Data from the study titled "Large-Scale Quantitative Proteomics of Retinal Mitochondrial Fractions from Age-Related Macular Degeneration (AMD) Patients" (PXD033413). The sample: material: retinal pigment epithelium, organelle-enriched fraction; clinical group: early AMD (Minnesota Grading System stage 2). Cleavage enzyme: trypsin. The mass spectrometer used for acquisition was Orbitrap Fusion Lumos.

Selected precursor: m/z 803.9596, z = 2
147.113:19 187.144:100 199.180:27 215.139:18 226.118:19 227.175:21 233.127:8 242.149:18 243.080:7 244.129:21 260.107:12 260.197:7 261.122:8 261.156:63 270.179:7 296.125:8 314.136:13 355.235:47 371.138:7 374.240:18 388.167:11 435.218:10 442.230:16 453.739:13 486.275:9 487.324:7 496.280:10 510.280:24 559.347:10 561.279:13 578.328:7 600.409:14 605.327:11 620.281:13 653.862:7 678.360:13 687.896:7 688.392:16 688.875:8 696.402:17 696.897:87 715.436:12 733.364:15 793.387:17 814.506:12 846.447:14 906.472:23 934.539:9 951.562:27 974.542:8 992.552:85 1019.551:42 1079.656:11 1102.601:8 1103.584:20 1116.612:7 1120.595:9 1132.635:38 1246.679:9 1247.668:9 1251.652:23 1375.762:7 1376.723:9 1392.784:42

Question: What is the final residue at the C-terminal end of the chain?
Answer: Lysine, written K.

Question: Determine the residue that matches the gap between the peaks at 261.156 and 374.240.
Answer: The spacing of 113.084 matches leucine or isoleucine (L/I), whose residue mass is 113.084.

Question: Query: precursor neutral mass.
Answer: Evaluating 2 × (m/z − 1.00728) gives 1605.905 Da.

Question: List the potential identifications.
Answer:
- TIPTDKHVDLLINK - confident, 99%

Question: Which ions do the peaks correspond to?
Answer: 147.113: y_1 | 187.144: a_2 | 215.139: b_2 | 244.129: y_2-NH3 | 261.156: y_2 | 296.125: internal-PTD-H2O | 314.136: internal-PTD | 374.240: y_3 | 442.230: internal-PTDK | 487.324: y_4 | 600.409: y_5 | 678.360: internal-PTDKHV | 687.896: y_12-H2O++ | 696.897: y_12++ | 715.436: y_6 | 814.506: y_7 | 934.539: y_8-NH3 | 951.562: y_8 | 1079.656: y_9 | 1102.601: b_10-H2O | 1103.584: b_10-NH3 | 1120.595: b_10 | 1375.762: y_12-NH3 | 1392.784: y_12
Looks chimeric with: LLQMQPAQHGEIIK, charge 2, m/z 803.44; its peaks: 227.175: b_2 | 260.197: y_2 | 355.235: b_3 | 486.275: b_4 | 559.347: y_5 | 696.402: y_6 | 992.552: y_9 | 1251.652: y_11